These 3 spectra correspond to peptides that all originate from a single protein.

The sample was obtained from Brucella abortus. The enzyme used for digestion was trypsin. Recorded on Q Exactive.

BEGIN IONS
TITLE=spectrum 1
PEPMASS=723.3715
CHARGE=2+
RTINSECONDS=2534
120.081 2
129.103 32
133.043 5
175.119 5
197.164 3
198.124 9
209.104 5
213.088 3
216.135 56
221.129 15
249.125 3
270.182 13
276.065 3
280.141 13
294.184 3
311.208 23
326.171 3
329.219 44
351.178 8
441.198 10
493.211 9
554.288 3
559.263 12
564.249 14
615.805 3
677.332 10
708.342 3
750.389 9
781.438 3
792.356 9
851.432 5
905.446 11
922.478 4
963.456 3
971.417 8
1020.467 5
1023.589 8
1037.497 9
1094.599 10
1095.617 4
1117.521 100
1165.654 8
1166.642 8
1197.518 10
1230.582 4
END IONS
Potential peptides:
1. SKIPDIDIAAC[Carbamidomethyl]DK	confident, 99%
Peaks accounted for:
y1-H2O: 129.103
immonium C(cam): 133.043
b2-H2O: 198.124
internal PD: 213.088
b2: 216.135
internal C[Carbamidomethyl]D: 276.065
b3-H2O: 311.208
internal IPD: 326.171
b3: 329.219
internal PDID: 441.198
y4: 493.211
y10++: 559.263
y5: 564.249
y11++: 615.805
y6: 677.332
y7: 792.356
y8: 905.446
y9: 1020.467
y10: 1117.521

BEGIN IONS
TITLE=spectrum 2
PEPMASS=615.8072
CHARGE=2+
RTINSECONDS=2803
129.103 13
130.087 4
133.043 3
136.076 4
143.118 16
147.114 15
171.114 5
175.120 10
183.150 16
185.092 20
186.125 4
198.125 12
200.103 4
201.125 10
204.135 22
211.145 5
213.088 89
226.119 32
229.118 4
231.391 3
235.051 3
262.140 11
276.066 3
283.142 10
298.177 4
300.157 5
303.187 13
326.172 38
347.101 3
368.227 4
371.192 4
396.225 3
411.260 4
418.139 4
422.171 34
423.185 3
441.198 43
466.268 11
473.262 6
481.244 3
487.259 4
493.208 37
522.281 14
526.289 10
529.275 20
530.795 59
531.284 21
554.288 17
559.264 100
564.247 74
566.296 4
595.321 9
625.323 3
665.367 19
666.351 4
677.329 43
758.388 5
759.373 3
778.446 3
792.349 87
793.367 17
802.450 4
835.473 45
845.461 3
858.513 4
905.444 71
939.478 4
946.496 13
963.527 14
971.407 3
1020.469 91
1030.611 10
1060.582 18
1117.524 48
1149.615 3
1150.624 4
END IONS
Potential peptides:
1. IPDIDIAAC[Carbamidomethyl]DK	confident, 99%
Peaks accounted for:
y1-H2O: 129.103
y1-NH3: 130.087
immonium C(cam): 133.043
y1: 147.114
a2: 183.150
internal PD-CO: 185.092
internal DI-CO: 201.125
b2: 211.145
internal PD: 213.088
internal DI: 229.118
y2: 262.140
internal C[Carbamidomethyl]D: 276.066
a3: 298.177
internal DIA: 300.157
b3: 326.172
internal AC[Carbamidomethyl]D: 347.101
internal DIAA: 371.192
internal AAC[Carbamidomethyl]D: 418.139
y3: 422.171
internal PDID: 441.198
y4: 493.208
a5: 526.289
b5: 554.288
y10++: 559.264
y5: 564.247
internal PDIDIA: 625.323
y6: 677.329
y8: 905.444
y9: 1020.469
y10: 1117.524

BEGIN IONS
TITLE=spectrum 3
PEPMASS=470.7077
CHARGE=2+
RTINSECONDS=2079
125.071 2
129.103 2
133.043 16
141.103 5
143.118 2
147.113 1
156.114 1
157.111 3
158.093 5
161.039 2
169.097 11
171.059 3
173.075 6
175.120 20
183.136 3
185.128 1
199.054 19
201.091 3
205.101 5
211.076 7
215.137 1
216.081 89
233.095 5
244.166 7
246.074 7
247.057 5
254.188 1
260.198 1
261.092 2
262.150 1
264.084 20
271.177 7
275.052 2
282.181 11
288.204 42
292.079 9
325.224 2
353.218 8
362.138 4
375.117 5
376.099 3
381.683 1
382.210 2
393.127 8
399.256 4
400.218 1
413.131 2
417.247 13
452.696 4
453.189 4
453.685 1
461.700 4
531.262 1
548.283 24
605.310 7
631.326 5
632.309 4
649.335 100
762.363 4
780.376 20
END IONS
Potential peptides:
1. C[Carbamidomethyl]MTMEIR	confident, 99%
Peaks accounted for:
a1: 133.043
y1-NH3: 158.093
y1: 175.120
internal MT-CO: 205.101
internal MT: 233.095
internal ME: 261.092
a2: 264.084
y2-NH3: 271.177
y2: 288.204
b2: 292.079
internal TME: 362.138
b3-H2O: 375.117
y6-H2O++: 381.683
b3: 393.127
y3-NH3: 400.218
y3: 417.247
prec-H2O++: 461.700
y4-NH3: 531.262
y4: 548.283
y5-H2O: 631.326
y5-NH3: 632.309
y5: 649.335
y6-H2O: 762.363
y6: 780.376

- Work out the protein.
  Succinate dehydrogenase flavoprotein subunit (sdhA, Q57AZ4).

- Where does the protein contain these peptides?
  CMTMEIR (307-313), SKIPDIDIAACDK (441-453), IPDIDIAACDK (443-453).

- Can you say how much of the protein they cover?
  Of 613 residues, they cover 20 (3%).